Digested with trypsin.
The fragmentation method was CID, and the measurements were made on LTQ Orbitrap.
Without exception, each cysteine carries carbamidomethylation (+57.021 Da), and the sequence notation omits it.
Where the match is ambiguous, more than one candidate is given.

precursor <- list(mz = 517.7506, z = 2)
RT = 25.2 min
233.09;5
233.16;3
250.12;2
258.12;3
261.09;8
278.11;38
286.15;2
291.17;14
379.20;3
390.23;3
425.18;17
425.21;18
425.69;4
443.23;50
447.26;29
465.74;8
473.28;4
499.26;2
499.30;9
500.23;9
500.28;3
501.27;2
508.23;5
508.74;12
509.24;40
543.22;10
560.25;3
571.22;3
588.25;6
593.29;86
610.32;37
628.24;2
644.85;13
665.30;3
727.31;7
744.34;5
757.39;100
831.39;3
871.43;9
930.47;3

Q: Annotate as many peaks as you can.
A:
y3: 291.17
y4: 390.23
y5: 447.26
y6: 610.32
y7: 757.39
y7^2+: 379.20
y8: 871.43
b2: 278.11
b3: 425.18
b4: 588.25
b6: 744.34
y6-17: 593.29
b2-17: 261.09
b4-17: 571.22
b5-17: 628.24
b6-17: 727.31
a2: 250.12
a4: 560.25
precursor-18^2+: 508.74
precursor-17^2+: 509.24

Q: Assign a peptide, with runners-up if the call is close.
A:
- YNFYGVSGK | firm, 99%

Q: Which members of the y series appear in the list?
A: y3, y4, y5, y6, y7 and y8.

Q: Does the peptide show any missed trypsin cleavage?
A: No.

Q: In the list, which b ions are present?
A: b2, b3, b4 and b6.